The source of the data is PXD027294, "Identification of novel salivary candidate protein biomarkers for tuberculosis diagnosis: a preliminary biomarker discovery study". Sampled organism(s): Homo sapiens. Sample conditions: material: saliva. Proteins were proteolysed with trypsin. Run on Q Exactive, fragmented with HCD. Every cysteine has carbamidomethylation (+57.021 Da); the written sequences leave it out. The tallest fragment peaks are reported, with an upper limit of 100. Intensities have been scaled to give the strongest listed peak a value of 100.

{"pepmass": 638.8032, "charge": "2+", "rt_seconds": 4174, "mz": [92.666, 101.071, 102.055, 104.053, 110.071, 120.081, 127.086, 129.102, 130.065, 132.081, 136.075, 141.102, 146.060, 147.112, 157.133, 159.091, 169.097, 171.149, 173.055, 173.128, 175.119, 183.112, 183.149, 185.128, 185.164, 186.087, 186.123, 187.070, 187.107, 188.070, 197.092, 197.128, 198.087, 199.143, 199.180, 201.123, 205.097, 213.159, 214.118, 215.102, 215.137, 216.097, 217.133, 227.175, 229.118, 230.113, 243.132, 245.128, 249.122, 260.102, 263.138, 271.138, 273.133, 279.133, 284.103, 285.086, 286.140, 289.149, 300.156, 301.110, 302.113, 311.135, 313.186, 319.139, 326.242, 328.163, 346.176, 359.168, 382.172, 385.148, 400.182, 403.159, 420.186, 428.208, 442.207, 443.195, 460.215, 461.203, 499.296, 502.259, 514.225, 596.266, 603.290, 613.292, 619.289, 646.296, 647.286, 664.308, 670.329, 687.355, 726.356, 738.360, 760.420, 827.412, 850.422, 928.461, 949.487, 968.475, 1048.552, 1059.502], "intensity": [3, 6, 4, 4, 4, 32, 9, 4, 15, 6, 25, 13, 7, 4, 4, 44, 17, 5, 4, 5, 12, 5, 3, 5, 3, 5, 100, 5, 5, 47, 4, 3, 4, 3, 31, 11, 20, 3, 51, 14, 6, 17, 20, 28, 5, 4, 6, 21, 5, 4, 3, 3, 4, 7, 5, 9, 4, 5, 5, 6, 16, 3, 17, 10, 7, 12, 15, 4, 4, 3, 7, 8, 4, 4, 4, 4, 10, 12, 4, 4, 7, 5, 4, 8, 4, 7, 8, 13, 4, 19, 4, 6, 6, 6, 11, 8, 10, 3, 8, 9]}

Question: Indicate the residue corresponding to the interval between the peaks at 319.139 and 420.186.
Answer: Observed 101.047, residue mass 101.048, matched to threonine (T).

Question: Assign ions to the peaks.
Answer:
205.097 y1 +W
319.139 y2 +N
420.186 y3 +T
664.308 y5 +PF
214.118 b2 +NV
313.186 b3 +V
428.208 b4 +D
613.292 b6 +GQ
302.113 y2-NH3
403.159 y3-NH3
646.296 y5-H2O
647.286 y5-NH3
197.092 b2-NH3
596.266 b6-NH3
186.123 a2
328.163 internal PFT-H2O
346.176 internal PFT
400.182 internal VDGQ
460.215 internal PFTN
101.071 imm(Q)
120.081 imm(F)
159.091 imm(W)

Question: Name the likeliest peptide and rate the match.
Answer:
* NVVDGQPFTNW | confident

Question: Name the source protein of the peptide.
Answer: Pancreatic alpha-amylase (AMY2A, P04746), residues 414 to 424 (other genes whose proteins hold it: 2).

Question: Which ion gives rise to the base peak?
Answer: You are looking at a2 at m/z 186.123, which corresponds to the first 2 residues (NV), charge 1+, minus CO.

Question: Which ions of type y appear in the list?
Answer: y1, y2, y3 and y5.

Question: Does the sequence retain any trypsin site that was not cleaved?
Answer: No missed cleavages.